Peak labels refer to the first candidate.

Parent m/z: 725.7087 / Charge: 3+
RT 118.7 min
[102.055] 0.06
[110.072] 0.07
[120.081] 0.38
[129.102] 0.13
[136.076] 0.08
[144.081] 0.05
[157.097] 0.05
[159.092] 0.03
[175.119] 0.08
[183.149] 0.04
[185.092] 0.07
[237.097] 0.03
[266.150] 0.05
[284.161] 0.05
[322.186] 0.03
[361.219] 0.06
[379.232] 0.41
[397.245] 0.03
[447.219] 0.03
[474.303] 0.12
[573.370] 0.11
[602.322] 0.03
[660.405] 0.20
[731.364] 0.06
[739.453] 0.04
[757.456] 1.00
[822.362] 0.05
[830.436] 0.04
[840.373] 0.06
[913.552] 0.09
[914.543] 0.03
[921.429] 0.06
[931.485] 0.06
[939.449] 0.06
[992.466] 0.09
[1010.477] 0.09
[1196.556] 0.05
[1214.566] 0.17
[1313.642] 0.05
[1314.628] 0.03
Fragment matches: y_7 at 757.456 | y_7++ at 379.232 | immonium F at 120.081 | y_6 at 660.405 | internal GV-CO at 129.102 | y_4 at 474.303 | y_5 at 573.370 | y_9 at 913.552 | y_1 at 175.119 | internal PS at 185.092 | y_3 at 361.219 | immonium E at 102.055 | internal VPS at 284.161 | internal VPS-H2O at 266.150 | internal GV at 157.097 | y_7-H2O at 739.453 | internal PSVI at 397.245
Putative peptide: [Carbamidomethyl]-EGVLDAMGDVAFGVPSVIVSR
ID confidence: 30%

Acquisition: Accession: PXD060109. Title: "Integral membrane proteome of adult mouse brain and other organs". The sample is from Mus musculus. Experimental condition: genotype: wild type; material: kidney; extract: integral membrane fraction (carbonate-extracted); time: adult. Proteolytic enzyme: trypsin.